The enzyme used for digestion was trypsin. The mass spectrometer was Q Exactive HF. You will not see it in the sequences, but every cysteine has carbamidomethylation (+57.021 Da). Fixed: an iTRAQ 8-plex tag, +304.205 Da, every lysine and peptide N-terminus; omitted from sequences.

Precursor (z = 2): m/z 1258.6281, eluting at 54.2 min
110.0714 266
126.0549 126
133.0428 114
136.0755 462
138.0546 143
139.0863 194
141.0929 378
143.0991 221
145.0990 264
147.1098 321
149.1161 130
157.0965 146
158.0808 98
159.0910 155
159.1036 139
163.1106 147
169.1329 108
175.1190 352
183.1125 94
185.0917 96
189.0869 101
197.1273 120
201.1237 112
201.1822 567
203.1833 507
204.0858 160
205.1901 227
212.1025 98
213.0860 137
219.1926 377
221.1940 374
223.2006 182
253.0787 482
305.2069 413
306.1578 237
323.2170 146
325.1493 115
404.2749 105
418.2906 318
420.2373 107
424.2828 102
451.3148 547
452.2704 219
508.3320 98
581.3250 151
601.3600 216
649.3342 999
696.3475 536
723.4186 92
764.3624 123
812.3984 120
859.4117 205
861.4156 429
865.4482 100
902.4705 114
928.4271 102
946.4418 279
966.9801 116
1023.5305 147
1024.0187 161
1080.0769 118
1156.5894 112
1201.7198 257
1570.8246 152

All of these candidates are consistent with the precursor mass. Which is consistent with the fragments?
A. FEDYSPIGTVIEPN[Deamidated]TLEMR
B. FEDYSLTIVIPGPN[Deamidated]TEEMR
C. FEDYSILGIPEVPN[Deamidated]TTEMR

Chosen: A (FEDYSPIGTVIEPN[Deamidated]TLEMR). Matches (b and y ions) = 11 for A, 7 for B and 7 for C.

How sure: 99%
Peak identities: y1 (175.12); y2 (306.16); y5 (649.33); y6 (764.36); y7 (861.42); y14 (1570.82); b2 (581.33); b3 (696.35); b4 (859.41); b5 (946.44); b7 (1156.59); b5-H2O (928.43); a1 (424.28); imm. Y (136.08)